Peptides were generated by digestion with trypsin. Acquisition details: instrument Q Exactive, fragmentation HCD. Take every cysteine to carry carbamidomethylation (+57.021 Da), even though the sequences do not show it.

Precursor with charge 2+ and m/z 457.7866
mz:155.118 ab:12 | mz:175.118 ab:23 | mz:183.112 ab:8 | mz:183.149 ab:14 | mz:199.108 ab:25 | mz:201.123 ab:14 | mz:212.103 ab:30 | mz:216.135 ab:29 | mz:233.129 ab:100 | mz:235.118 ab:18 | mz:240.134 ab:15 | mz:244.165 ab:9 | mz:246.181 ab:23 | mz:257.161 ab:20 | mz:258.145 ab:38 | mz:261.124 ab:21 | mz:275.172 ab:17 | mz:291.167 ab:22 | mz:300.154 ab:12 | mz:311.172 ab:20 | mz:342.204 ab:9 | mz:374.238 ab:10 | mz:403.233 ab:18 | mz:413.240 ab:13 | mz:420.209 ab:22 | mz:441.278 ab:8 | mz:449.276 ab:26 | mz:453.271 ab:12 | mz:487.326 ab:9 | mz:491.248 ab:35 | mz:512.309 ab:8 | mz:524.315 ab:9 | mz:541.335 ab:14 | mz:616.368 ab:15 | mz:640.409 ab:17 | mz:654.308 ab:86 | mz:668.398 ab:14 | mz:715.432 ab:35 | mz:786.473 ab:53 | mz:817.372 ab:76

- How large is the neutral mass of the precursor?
  The expression (m/z − 1.00728) × 2 evaluates to 913.559 Da.

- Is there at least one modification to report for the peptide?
  Modifications to report: none.

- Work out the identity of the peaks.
  275.172 = y2, 374.238 = y3, 487.326 = y4, 244.165 = y4(2+), 616.368 = y5, 715.432 = y6, 786.473 = y7, 541.335 = b5, 640.409 = b6, 257.161 = y2-18, 258.145 = y2-17, 183.112 = b2-17, 524.315 = b5-17, 449.276 = p-17(2+), 300.154 = AVE internal, 342.204 = VEL internal, 413.240 = AVEL internal

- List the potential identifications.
  KAVELVQK
Confidence: 0.99